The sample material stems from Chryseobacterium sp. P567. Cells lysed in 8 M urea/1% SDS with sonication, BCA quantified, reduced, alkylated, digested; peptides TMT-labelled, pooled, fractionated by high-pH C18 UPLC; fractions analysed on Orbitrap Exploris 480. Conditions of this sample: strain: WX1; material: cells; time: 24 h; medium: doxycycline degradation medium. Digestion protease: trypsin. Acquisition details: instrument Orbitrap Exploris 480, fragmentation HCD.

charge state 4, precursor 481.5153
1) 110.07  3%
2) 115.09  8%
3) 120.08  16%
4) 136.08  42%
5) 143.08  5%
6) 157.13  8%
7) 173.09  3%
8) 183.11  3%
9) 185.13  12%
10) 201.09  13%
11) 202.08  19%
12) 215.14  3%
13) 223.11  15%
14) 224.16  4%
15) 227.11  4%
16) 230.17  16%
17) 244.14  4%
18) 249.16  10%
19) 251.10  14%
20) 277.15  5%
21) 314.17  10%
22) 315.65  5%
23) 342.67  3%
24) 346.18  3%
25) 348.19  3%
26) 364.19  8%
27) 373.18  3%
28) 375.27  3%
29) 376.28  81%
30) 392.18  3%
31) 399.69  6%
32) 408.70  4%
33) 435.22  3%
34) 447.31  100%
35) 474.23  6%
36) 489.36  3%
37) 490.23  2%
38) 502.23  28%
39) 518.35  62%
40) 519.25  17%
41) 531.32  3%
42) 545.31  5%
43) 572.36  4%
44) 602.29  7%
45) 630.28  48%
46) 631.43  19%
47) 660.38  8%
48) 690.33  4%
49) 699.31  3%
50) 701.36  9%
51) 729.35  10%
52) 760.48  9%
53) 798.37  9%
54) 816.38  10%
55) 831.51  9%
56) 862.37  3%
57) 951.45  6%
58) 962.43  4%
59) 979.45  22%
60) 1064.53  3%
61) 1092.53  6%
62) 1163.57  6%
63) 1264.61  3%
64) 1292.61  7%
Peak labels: 115.09 int(AA-CO), 136.08 imm Y, 143.08 int(AA), 157.13 int(LA-CO), 173.09 int(AE-CO), 185.13 int(LA), 201.09 int(AE), 223.11 int(SY-CO), 224.16 y2++, 227.11 b2-NH3+, 230.17 intact tag, 244.14 b2+, 249.16 int(YL-CO), 251.10 int(SY), 277.15 int(YL), 314.17 int(LAE), 315.65 b5++, 346.18 int(SYL-H2O), 348.19 int(YLA), 364.19 int(SYL), 373.18 b3+, 376.28 y1+, 399.69 b7-H2O++, 408.70 b7++, 435.22 int(SYLA), 447.31 y2+, 474.23 a4+, 490.23 b8++, 502.23 b4+, 518.35 y3+, 602.29 a5+, 630.28 b5+, 631.43 y4+, 701.36 a6+, 729.35 b6+, 760.48 y5+, 798.37 b7-H2O+, 816.38 b7+, 831.51 y6+, 951.45 a8+, 962.43 b8-NH3+, 979.45 b8+, 1092.53 b9+, 1163.57 b10+, 1264.61 a11+, 1292.61 b11+
Rank 1: SREEQVSYLAELAAK[TMT6plex] (very high)
Formula: C81[13C]4H140N21[15N]O28
Monoisotopic mass: 1922.0312 Da
Error: +0.5 ppm
Bonds covered: 13 of 14
Neutral mass: 1922.032 Da
Order not shown by the fragments: S1-R2